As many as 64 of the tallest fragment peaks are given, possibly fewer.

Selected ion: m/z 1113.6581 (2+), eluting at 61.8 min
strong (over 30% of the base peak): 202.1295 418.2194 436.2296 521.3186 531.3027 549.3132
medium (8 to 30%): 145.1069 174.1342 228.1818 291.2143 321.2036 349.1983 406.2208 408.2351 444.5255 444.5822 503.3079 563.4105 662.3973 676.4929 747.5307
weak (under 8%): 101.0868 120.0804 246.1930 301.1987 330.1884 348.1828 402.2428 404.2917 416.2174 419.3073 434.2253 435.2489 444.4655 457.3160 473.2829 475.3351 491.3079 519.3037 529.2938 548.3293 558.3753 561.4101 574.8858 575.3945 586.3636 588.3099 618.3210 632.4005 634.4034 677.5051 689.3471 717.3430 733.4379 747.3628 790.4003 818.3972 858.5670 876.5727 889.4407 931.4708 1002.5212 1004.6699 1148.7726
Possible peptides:
1. [+144.1021]-GFSLLATEDK[+144.1021]EALK[+144.1021]K[+144.1021] [0.99]
Modified residues: an iTRAQ 4-plex tag on the N-terminus, an iTRAQ 4-plex tag on K10, an iTRAQ 4-plex tag on K14 and an iTRAQ 4-plex tag on K15 | Chemical formula: C90[13C]12H172N22[15N]4O28 | Monoisotopic mass: 2225.3118 Da | Precursor mass error: -4.6 ppm | Explained intensity: 78% | From protein: Poly [ADP-ribose] polymerase 1 (PARP1, P09874) | Protein positions: 183-197 | Protein's organism: Homo sapiens | Residues the ladder does not order: T7-E8
Ion assignments:
120.0804	imm F
174.1342	a1
202.1295	b1
291.2143	y1
321.2036	a2
349.1983	b2
402.2428	internal K[+144.1021]E
408.2351	a3
418.2194	b3-18
436.2296	b3
473.2829	internal K[+144.1021]EA
521.3186	a4
531.3027	b4-18
549.3132	b4
563.4105	y2
586.3636	internal K[+144.1021]EAL
588.3099	internal DK[+144.1021]EA
618.3210	internal TEDK[+144.1021]
632.4005	y7(2+)
634.4034	a5
662.3973	b5
676.4929	y3
733.4379	b6
747.5307	y4
858.5670	y5-18
876.5727	y5
1148.7726	y6

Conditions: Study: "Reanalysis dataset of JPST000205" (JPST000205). Sample origin: Homo sapiens. Experimental condition: strain: HCT116; material: cells; health: colorectal cancer; itraq mix: metastatic clone (116, 117) vs non-metastatic parent clone (114, 115). The sample was digested using trypsin. Instrument for these spectra: LTQ Orbitrap Velos.